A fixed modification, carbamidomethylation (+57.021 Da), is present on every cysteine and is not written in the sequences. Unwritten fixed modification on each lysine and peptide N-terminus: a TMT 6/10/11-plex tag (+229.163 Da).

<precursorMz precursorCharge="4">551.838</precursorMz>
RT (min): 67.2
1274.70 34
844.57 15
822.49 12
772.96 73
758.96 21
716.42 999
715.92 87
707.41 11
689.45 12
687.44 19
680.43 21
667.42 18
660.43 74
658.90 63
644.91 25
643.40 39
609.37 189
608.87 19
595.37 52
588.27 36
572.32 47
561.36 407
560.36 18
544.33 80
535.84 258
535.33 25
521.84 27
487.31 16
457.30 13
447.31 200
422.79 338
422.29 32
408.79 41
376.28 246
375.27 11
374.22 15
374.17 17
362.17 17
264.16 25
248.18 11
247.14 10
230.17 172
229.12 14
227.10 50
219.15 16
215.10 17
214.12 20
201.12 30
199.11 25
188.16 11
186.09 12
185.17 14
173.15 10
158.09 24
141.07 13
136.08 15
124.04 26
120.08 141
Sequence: GSLKPEFVDIVNAK, probability 0.99
Molecular formula: C93[13C]12H173N20[15N]3O27
Calculated mass: 2203.3185 Da
Intensity explained: 85%
Backbone bonds with an ion: 11 of 13
Protein match: Triosephosphate isomerase (TPI1, A0A669CAW6)
Protein's organism: Oreochromis niloticus
Fragment ions: imm. F at 120.08, internal-NA-CO at 158.09, internal-NA at 186.09, internal-PE-CO at 199.11, internal-SL at 201.12, internal-VN at 214.12, internal-VD at 215.10, internal-FV-CO at 219.15, internal-PE at 227.10, internal-DI at 229.12, whole tag at 230.17, internal-FV at 247.14, internal-FVD at 362.17, internal-PEF at 374.17, b2 at 374.22, y1 at 376.28, b4++ at 422.79, y2 at 447.31, b3 at 487.31, b6++ at 535.84, y3-NH3 at 544.33, y3 at 561.36, internal-PEFVD at 588.27, b7++ at 609.37, y4-NH3 at 643.40, b8++ at 658.90, y4 at 660.43, b9-H2O++ at 707.41, b9++ at 716.42, b10++ at 772.96, b11++ at 822.49, b4 at 844.57

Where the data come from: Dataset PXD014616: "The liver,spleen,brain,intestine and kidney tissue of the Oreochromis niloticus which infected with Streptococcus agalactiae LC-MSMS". Sampled organism(s): Oreochromis niloticus niloticus. Experimental condition: fraction: 5. Proteins were proteolysed with trypsin. Acquired on Q Exactive with HCD.